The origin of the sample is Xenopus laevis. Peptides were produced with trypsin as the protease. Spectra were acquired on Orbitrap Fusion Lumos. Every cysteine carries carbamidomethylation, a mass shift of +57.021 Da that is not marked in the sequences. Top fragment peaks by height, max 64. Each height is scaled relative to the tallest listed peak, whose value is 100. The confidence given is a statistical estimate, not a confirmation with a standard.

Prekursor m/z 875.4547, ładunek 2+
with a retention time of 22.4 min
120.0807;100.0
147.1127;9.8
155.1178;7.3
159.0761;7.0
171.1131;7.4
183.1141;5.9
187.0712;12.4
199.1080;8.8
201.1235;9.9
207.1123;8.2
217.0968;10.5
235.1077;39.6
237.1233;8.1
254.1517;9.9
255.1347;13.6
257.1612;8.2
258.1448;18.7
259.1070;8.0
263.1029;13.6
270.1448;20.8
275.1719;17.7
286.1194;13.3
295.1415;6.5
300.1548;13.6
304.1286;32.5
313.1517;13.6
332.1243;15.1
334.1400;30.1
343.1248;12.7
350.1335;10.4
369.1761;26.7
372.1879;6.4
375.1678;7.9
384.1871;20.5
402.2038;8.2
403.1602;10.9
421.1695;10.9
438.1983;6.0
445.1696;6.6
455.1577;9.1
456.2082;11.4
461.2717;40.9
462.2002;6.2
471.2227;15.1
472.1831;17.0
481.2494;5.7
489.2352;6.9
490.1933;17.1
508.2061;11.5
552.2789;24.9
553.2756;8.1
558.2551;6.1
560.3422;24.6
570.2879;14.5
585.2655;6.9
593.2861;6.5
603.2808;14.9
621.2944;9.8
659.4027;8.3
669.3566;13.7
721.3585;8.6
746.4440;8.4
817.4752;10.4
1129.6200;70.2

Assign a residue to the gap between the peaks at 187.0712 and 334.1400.
The observed gap, 147.0688, agrees with the residue mass of phenylalanine (F), 147.0684.

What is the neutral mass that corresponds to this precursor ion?
Take the m/z, subtract 1.00728, multiply what remains by 2, and you get 1748.895 Da.

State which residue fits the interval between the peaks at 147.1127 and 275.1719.
Between the peaks lies a gap of 128.0592, matching glutamine (Q), for which the residue mass is 128.0586.

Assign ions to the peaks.
147.1127  y1
275.1719  y2
461.2717  y4
560.3422  y5
659.4027  y6
746.4440  y7
817.4752  y8
1129.6200  y11
187.0712  b2
334.1400  b3
421.1695  b4
508.2061  b5
621.2944  b6
257.1612  y2-18
258.1448  y2-17
403.1602  b4-18
490.1933  b5-18
603.2808  b6-18
159.0761  a2
171.1131  int(PT-28)
183.1141  int(SL-18)
199.1080  int(PT)
201.1235  int(SL)
207.1123  int(FS-28)
217.0968  int(FS-18)
235.1077  int(FS)
263.1029  int(DF)
295.1415  int(PTN-18)
313.1517  int(PTN)
332.1243  int(DFS-18)
350.1335  int(DFS)
372.1879  int(NASV)
384.1871  int(PTNA)
471.2227  int(PTNAS)
570.2879  int(PTNASV)
120.0807  Imm-F

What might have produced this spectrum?
#1 ADFSSLPTNASVVSVQK | 99%

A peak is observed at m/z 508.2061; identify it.
The signal at m/z 508.2061 corresponds to b5, namely the first 5 residues (ADFSS), charge 1+.

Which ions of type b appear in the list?
b2, b3, b4, b5 and b6.